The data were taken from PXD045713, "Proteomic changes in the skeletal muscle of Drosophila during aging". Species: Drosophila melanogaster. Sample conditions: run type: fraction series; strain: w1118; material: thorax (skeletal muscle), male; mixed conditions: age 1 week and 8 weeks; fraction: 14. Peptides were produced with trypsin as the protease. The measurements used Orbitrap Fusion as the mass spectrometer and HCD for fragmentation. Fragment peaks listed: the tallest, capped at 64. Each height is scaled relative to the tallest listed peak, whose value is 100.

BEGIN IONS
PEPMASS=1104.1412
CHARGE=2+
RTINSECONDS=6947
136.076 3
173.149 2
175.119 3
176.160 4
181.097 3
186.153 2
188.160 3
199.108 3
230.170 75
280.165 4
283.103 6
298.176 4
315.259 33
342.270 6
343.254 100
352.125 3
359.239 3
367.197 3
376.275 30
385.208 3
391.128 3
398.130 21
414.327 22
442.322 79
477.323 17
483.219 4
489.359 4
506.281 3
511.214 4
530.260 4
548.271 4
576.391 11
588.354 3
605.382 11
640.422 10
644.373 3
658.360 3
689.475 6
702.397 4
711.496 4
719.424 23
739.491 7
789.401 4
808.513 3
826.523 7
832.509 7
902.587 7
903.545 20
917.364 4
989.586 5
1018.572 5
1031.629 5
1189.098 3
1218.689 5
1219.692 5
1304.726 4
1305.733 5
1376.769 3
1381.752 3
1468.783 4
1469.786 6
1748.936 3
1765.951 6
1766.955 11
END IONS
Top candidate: (+229.16)-LVPTVSYISDAINQTK(+229.16)
Confidence: firm
Elemental formula: C94[13C]8H169N21[15N]2O30
Calculated monoisotopic mass: 2206.2615 Da
From protein: Acyl-coenzyme A oxidase 1 (Acox1, Q7KML2)
Stretches of unproven order: P3-T4, I8-S9
Peak labels: 343.254 is b1, 442.322 is b2, 230.170 is tag ion, 315.259 is a1, 376.275 is y1, 719.424 is y4, 414.327 is a2, 903.545 is y6, 477.323 is y2, 605.382 is y3, 1766.955 is y14 13C, 640.422 is b4, 832.509 is y5, 739.491 is b5, 826.523 is b6, 1765.951 is y14, 1469.786 is y11 13C, 989.586 is b7, 1219.692 is y9 13C, 1218.689 is y9, 1305.733 is b10 13C, 1018.572 is y7, 1468.783 is y11, 711.496 is a5, 702.397 is y4-NH3, 280.165 is int VPT-H2O, 1304.726 is b10, 298.176 is int VPT, 548.271 is int PTVSY, 1381.752 is y10, 136.076 is imm(Y), 199.108 is int PT, 588.354 is y3-NH3, 1748.936 is y14-NH3, 181.097 is int PT-H2O, 808.513 is b6-H2O, 385.208 is int PTVS